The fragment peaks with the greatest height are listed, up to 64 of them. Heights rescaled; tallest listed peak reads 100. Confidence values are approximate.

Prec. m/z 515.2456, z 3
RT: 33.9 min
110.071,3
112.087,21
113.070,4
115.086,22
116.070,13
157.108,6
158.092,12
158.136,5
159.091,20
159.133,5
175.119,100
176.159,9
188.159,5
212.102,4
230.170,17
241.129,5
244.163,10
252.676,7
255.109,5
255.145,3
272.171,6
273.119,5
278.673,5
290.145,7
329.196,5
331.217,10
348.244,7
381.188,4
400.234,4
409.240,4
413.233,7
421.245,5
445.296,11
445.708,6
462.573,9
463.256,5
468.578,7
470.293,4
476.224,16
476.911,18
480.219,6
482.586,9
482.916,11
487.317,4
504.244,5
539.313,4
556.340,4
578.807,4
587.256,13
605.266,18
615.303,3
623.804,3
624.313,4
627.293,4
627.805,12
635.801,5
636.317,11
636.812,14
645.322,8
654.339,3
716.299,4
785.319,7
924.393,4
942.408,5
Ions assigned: 175.119 is y1 +R; 290.145 is y2 +D; 476.224 is y3 +W; 605.266 is y4 +E; 381.188 is y5^2 +R; 445.708 is y6^2 +E; 331.217 is b1 +(tmt)-T; 487.317 is b2 +R; 244.163 is b2^2; 157.108 is y1-H2O; 158.092 is y1-NH3; 273.119 is y2-NH3; 587.256 is y4-H2O; 480.219 is y7-H3PO4^2; 470.293 is b2-NH3; 556.340 is b3-H3PO4; 278.673 is b3-H3PO4^2; 421.245 is b5-H3PO4^2; 578.807 is b7-H3PO4^2; 482.586 is parent-H3PO4^3; 112.087 is immonium R-NH3; 159.091 is immonium W; 230.170 is intact tag; 482.916 is parent-H3PO4^3 iso1
Possible peptides: {"(tmt)-TRS(ph)EREWDR": "confident"}
Modified residues: a TMT 6/10/11-plex tag on the N-terminus and phosphorylation on S3
Calculated mass: 1542.7143 Da
Intensity explained: 54%
Backbone bonds with an ion: 8 of 8
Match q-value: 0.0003
Source protein: Apoptotic chromatin condensation inducer in the nucleus (ACIN1, Q9UKV3)

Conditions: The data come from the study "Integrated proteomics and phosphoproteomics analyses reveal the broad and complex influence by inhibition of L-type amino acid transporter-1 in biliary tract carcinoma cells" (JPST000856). The analysed material came from Homo sapiens. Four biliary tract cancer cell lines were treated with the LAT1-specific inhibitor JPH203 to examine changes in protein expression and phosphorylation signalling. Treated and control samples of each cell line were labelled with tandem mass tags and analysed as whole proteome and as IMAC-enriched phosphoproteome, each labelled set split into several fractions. Sample conditions: strain: KKU-100; material: biliary tract cancer cells; extract: IMAC phosphopeptide enrichment. The protease used was trypsin. These spectra were measured on Q Exactive.